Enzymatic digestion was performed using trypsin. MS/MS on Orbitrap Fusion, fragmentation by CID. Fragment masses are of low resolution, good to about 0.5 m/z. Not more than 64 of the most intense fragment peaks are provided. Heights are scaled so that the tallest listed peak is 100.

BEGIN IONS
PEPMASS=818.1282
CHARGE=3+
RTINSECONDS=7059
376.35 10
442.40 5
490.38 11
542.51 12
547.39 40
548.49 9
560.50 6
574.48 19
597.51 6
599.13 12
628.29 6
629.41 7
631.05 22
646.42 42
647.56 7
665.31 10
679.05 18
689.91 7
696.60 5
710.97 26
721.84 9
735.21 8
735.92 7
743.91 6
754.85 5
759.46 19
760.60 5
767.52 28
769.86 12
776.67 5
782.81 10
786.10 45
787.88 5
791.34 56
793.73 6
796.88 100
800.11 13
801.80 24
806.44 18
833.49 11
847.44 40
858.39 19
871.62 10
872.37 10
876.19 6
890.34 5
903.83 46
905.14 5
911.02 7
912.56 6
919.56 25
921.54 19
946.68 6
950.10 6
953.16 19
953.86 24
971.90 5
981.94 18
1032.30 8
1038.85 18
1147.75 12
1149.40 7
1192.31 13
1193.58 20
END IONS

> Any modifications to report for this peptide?
Yes. Present: a TMT 6/10/11-plex tag on the N-terminus, a TMT 6/10/11-plex tag on K1, oxidation on M2, carbamidomethylation on C8, carbamidomethylation on C10 and a TMT 6/10/11-plex tag on K15.

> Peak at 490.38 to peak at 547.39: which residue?
The gap is 57.01, which matches glycine (G), residue mass 57.02.

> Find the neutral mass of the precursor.
2451.363 Da, the result of (m/z minus 1.00728) times 3.

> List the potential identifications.
(tmt)-K(tmt)M(ox)LGNEIC(cam)LC(cam)IVGNK(tmt) (very high)

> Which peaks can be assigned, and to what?
903.83 b11^2+; 646.42 y4; 547.39 y3; 847.44 b3 or b10^2+; 767.52 b9^2+; 710.97 b8^2+; 919.56 y6; 953.86 b12^2+; 631.05 b7^2+; 759.46 y5; 574.48 b6^2+; 981.94 b13^2+; 1147.75 b6; 490.38 y2; 376.35 y1; 548.49 y3 isotope; 647.56 y4 isotope; 629.41 y4-NH3; 628.29 y4-H2O; 760.60 y5 isotope

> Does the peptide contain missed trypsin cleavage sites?
Number missed: 1, directly after K1.

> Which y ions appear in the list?
y1, y2, y3, y4, y5 and y6.

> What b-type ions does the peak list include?
b6, b7, b8, b9, b11, b12 and b13.

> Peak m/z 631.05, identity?
m/z 631.05 corresponds to b7^2+, i.e. the first 7 residues (KMLGNEI), charge 2+.